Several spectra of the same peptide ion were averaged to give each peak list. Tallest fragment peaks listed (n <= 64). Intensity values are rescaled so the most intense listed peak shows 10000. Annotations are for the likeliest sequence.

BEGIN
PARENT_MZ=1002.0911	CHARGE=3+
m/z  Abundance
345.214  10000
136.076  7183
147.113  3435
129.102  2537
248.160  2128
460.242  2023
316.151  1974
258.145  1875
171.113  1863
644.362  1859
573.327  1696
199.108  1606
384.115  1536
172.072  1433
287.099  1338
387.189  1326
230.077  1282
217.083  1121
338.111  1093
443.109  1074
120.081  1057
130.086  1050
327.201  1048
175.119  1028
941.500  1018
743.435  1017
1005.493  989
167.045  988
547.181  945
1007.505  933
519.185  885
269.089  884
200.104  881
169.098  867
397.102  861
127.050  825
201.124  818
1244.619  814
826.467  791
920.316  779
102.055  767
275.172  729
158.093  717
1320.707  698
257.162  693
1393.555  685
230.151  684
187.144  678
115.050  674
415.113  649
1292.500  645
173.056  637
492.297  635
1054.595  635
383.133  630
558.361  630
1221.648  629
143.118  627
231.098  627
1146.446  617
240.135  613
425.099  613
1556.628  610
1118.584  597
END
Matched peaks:
147.11 y1 +K
248.16 y2 +T
345.21 y3 +P
460.24 y4 +D
573.33 y5 +L
743.44 y7 +GI
1005.49 y9 +DM(ox)
1118.58 y10 +I
115.05 b2 +GG
920.32 b9
1292.50 b13
129.10 y1-H2O
130.09 y1-NH3
230.15 y2-H2O
327.20 y3-H2O
826.47 y8-CH4SO
941.50 y9-CH4SO
1054.60 y10-CH4SO
143.12 internal GI-CO
171.11 internal GI
172.07 internal GN
199.11 internal PT
231.10 internal TE
102.06 imm(E)
136.08 imm(Y)
Candidates, best first:
1) GGDGNYGYNAATEEYGNMIDM(ox)GILDPTK with a sodium ion in place of a proton (+21.982 Da) (unlocalised) (very likely, 90%)
Protein: Chaperonin GroEL (groEL, P0A6F5)

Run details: The sample is from Escherichia coli. Fragmentation technique: HCD.